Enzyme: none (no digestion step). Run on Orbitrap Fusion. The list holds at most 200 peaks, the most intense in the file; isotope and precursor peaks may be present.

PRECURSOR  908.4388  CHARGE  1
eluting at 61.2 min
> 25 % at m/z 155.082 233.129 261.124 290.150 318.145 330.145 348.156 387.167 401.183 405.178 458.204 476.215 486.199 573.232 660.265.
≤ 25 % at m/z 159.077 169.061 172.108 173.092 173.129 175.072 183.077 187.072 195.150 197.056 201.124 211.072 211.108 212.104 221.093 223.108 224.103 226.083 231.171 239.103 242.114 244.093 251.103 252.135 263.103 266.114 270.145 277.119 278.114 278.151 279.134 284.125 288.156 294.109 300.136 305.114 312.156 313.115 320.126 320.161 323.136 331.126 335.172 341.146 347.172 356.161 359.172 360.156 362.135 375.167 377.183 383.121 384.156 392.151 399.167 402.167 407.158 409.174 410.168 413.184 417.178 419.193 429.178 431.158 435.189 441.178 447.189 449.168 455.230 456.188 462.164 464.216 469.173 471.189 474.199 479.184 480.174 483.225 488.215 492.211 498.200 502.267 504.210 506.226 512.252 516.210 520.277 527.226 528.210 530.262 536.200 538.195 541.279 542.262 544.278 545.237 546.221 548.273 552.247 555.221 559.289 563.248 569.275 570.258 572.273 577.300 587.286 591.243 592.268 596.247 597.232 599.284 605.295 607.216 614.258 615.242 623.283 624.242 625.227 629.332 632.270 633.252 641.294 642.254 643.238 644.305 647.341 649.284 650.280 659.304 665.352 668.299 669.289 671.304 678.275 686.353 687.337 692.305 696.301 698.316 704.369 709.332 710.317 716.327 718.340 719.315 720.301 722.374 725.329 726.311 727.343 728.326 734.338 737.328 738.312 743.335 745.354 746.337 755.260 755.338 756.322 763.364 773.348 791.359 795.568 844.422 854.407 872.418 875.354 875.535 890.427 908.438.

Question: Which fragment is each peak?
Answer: [(231.171, "y2 +LV"), (665.352, "y6"), (722.374, "y7 +G"), (187.072, "b2 +GE"), (244.093, "b3 +G"), (341.146, "b4 +P"), (504.210, "b5 +Y"), (591.243, "b6 +S"), (678.275, "b7 +S"), (791.359, "b8 +L"), (647.341, "y6-H2O"), (704.369, "y7-H2O"), (323.136, "b4-H2O"), (486.199, "b5-H2O"), (573.232, "b6-H2O"), (660.265, "b7-H2O"), (773.348, "b8-H2O"), (159.077, "a2"), (476.215, "a5"), (563.248, "a6"), (650.280, "a7"), (763.364, "a8"), (890.427, "precursor-H2O"), (908.438, "precursor")]

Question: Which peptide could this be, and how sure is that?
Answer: GEGPYSSLV - confident

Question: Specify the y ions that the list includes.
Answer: y2, y6 and y7.

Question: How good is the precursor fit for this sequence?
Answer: A theoretical m/z of 908.4360 puts the error at +3.1 ppm.